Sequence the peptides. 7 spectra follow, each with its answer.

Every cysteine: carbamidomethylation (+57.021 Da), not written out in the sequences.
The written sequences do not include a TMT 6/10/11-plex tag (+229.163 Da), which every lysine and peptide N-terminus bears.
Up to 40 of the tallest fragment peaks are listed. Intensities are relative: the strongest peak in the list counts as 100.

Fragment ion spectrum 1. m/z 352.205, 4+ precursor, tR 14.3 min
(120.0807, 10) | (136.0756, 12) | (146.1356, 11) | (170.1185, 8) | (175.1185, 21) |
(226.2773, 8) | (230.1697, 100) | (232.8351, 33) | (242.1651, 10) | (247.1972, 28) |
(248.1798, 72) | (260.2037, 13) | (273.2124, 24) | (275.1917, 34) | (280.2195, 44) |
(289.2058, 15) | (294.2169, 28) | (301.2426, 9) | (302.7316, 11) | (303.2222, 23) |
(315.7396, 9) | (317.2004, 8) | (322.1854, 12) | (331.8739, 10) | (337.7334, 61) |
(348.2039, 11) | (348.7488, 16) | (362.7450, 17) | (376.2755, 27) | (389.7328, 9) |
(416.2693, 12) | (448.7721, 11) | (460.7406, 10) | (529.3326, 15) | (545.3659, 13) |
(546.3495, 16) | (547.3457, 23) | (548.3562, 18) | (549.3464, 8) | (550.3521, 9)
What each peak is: y(1) +R = 175.1185 | y(2) +F = 322.1854 | b(1)^2 +K = 294.2169 | b(2)^2 +H = 362.7450 | b(2)^3 = 242.1651 | b(4)^2 +DG = 448.7721 | Imm-F = 120.0807 | intact tag = 230.1697
Best match: KHDGSTFR
How sure: 90%
Mods: only the fixed ones; Molecular formula: C56[13C]8H102N16[15N]2O17; Explained intensity: 25%

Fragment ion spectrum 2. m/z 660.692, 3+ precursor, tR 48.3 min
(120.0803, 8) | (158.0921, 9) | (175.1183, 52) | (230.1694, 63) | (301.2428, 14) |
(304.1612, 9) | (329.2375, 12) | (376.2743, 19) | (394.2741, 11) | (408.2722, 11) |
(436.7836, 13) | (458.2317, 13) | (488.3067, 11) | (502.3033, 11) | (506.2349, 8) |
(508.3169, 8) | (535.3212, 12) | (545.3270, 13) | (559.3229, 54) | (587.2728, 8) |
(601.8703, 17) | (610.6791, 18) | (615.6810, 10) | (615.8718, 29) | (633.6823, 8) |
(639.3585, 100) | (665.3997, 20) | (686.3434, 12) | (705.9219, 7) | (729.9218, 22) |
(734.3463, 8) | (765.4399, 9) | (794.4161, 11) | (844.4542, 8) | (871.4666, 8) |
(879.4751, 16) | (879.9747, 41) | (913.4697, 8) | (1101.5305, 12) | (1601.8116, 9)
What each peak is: y(1) +R = 175.1183 | y(2) +E = 304.1612 | b(1) +V = 329.2375 | b(3)^2 +KE = 408.2722 | b(4)^2 +G = 436.7836 | b(5)^2 +M = 502.3033 | b(6)^2 +N = 559.3229 | b(7)^2 +I = 615.8718 | b(8)^2 +V = 665.3997 | b(9)^2 +E = 729.9218 | b(10)^2 +A = 765.4399 | y(1)-17 = 158.0921 | y(4)-64 = 458.2317 | y(5)-64 = 587.2728 | y(6)-64 = 686.3434 | y(8)-64 = 913.4697 | y(10)-64 = 1101.5305 | a(1) = 301.2428 | parent-64^3 = 639.3585 | intact tag = 230.1694
Best match: VKEGMNIVEAM(ox)ER
How sure: 99%
Mods: oxidation on M11; Molecular formula: C78[13C]8H148N20[15N]2O26S2; Explained intensity: 66%

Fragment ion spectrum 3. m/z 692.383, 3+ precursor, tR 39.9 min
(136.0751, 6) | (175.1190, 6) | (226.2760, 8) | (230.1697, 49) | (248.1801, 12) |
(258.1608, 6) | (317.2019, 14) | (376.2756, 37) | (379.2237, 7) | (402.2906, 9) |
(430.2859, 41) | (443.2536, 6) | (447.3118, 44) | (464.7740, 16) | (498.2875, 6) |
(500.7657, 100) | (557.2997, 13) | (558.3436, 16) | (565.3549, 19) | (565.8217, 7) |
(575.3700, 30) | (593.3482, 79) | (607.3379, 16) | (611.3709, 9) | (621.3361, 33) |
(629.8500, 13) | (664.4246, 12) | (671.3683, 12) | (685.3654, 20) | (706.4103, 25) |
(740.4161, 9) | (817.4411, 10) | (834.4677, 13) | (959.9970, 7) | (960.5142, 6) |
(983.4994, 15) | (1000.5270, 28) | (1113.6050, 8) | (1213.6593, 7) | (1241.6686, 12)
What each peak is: y(1) +K = 376.2756 | y(2) +A = 447.3118 | y(3) +Q = 575.3700 | y(4) +M = 706.4103 | y(5) +Q = 834.4677 | b(2)^2 +ER = 258.1608 | b(4)^2 +LE = 379.2237 | b(5)^2 +Q = 443.2536 | b(6) +D = 1000.5270 | b(6)^2 = 500.7657 | b(7) +L = 1113.6050 | b(8) +Q = 1241.6686 | b(8)^2 = 621.3361 | b(9)^2 +Q = 685.3654 | y(2)-17 = 430.2859 | y(3)-17 = 558.3436 | y(5)-17 = 817.4411 | b(2)-17 = 498.2875 | b(3)-17 = 611.3709 | b(4)-17 = 740.4161 | b(6)-17 = 983.4994 | intact tag = 230.1697
Best match: ERLEQDLQQMQAK
How sure: 99%
Mods: only the fixed ones; Molecular formula: C82[13C]8H153N23[15N]2O28S; Explained intensity: 67%

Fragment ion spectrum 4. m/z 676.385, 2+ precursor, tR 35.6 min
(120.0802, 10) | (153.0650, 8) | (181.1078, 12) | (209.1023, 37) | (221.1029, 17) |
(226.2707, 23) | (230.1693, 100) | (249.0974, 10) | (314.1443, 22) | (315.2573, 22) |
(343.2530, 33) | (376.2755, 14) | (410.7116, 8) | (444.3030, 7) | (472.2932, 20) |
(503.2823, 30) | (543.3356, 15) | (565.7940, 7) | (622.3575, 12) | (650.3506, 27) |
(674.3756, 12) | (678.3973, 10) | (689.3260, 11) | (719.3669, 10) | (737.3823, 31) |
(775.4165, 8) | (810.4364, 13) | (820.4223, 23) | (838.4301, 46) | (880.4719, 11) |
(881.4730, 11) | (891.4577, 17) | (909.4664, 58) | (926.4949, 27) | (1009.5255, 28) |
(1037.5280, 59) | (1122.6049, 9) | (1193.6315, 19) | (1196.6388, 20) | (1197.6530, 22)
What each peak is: y(1) +K = 376.2755 | y(4) +TNS = 678.3973 | y(6) +AM = 880.4719 | y(7) +E = 1009.5255 | b(1) +L = 343.2530 | b(2) +E = 472.2932 | b(3) +A = 543.3356 | b(4) +M = 674.3756 | b(5) +T = 775.4165 | a(1) = 315.2573 | a(2) = 444.3030 | intact tag = 230.1693 | y(6) iso1 = 881.4730
Best match: LEAMTNSK
How sure: 99%
Mods: only the fixed ones; Molecular formula: C52[13C]8H104N12[15N]2O18S; Explained intensity: 33%

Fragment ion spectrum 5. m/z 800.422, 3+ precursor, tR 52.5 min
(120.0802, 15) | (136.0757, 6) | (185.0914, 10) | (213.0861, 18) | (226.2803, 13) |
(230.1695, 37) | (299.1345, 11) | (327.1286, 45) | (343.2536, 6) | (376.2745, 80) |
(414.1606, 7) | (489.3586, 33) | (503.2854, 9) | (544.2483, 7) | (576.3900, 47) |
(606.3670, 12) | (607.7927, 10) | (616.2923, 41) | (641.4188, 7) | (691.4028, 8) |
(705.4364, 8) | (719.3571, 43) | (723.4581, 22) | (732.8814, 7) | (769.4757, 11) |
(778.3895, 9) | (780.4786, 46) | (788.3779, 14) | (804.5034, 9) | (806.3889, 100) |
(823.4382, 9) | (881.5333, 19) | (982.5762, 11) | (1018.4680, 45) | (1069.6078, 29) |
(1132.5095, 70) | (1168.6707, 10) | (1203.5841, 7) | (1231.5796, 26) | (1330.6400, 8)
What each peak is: y(1) +K = 376.2745 | y(2) +I = 489.3586 | y(3) +S = 576.3900 | y(4) +F = 723.4581 | y(5) +G = 780.4786 | y(6) +T = 881.5333 | y(7) +T = 982.5762 | y(8) +S = 1069.6078 | y(9) +V = 1168.6707 | y(11)^2 +NV = 691.4028 | b(1) +L = 343.2536 | b(2) +C = 503.2854 | b(4) +SE = 719.3571 | b(5) +S = 806.3889 | b(7) +PD = 1018.4680 | b(8) +N = 1132.5095 | b(9) +V = 1231.5796 | b(10) +V = 1330.6400 | b(5)-18 = 788.3779 | a(5) = 778.3895 | a(9) = 1203.5841 | int SP = 185.0914 | int PD = 213.0861 | int PDN = 327.1286 | int SPDN = 414.1606 | Imm-F = 120.0802 | intact tag = 230.1695
Best match: LCSESPDNVVSTTGFSIK
How sure: 99%
Mods: only the fixed ones; Molecular formula: C98[13C]8H173N23[15N]2O35S; Explained intensity: 84%

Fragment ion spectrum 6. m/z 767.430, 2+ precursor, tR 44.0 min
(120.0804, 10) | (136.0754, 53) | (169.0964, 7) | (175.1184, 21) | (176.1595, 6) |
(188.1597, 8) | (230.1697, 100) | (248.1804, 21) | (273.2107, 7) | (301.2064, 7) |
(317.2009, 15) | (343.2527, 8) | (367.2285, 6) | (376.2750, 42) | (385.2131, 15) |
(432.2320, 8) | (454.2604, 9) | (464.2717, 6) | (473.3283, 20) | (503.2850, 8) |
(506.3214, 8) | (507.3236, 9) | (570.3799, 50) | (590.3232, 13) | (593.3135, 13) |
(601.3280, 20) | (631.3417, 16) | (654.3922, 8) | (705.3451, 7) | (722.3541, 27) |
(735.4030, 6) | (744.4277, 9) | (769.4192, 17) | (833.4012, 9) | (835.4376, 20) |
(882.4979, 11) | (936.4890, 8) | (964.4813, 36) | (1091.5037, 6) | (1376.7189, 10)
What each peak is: y(1) +K = 376.2750 | y(2) +P = 473.3283 | y(3) +P = 570.3799 | b(1) +S = 317.2009 | b(2) +F = 464.2717 | b(3) +E = 593.3135 | b(4) +E = 722.3541 | b(5) +L = 835.4376 | b(6) +E = 964.4813 | a(6) = 936.4890 | Imm-F = 120.0804 | intact tag = 230.1697
Best match: SFEELEPPK
How sure: 99%
Mods: only the fixed ones; Molecular formula: C65[13C]8H114N12[15N]2O21; Explained intensity: 51%

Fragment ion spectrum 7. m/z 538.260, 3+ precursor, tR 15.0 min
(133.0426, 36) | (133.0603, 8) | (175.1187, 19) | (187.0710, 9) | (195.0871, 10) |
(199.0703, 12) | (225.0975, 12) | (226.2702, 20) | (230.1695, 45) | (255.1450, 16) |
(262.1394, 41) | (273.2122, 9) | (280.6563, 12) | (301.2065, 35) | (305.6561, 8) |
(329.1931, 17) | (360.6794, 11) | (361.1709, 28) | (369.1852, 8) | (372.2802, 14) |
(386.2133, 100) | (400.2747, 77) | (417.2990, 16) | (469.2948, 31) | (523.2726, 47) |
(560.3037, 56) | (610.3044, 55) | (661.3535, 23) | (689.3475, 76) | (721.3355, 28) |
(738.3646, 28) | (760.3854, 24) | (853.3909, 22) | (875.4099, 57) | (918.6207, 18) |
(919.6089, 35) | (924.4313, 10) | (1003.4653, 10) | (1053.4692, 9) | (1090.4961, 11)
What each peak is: y(1) +R = 175.1187 | y(3) +GP = 329.1931 | y(4) +G = 386.2133 | y(5) +H = 523.2726 | y(5)^2 = 262.1394 | y(6) +S = 610.3044 | y(6)^2 = 305.6561 | y(7) +Q = 738.3646 | y(8) +D = 853.3909 | y(9) +A = 924.4313 | y(10) +E = 1053.4692 | b(1) +A = 301.2065 | b(2) +V = 400.2747 | b(3) +C = 560.3037 | b(4) +E = 689.3475 | b(5) +A = 760.3854 | b(6) +D = 875.4099 | b(7) +Q = 1003.4653 | b(8) +S = 1090.4961 | y(2)-17 = 255.1450 | y(4)-17 = 369.1852 | y(7)-17 = 721.3355 | y(7)-18^2 = 360.6794 | y(7)-17^2 = 361.1709 | a(1) = 273.2122 | a(2) = 372.2802 | a(4) = 661.3535 | int AD = 187.0710 | int HG = 195.0871 | int SH = 225.0975 | Imm-C(cam) = 133.0426 | intact tag = 230.1695
Best match: AVCEADQSHGGPR
How sure: 99%
Mods: only the fixed ones; Molecular formula: C62[13C]4H106N21[15N]O23S; Explained intensity: 86%

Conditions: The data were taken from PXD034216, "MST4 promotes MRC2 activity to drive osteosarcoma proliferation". The biological source of the sample is Homo sapiens. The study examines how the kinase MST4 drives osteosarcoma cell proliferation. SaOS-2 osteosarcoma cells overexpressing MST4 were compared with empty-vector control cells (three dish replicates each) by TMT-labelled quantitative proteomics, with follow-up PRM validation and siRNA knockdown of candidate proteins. Cell pellets lysed in SDT buffer, FASP trypsin digestion, TMT 6-plex labelling, high-pH reverse-phase fractionation, nanoLC C18 separation, Orbitrap data-dependent top10 HCD acquisition in positive mode. Conditions of this sample: strain: SaOS-2; material: osteosarcoma cells; tmt mix: MST4 overexpression and empty vector control, three replicates each. Proteolysis was carried out with trypsin. Measured on Orbitrap Fusion (HCD).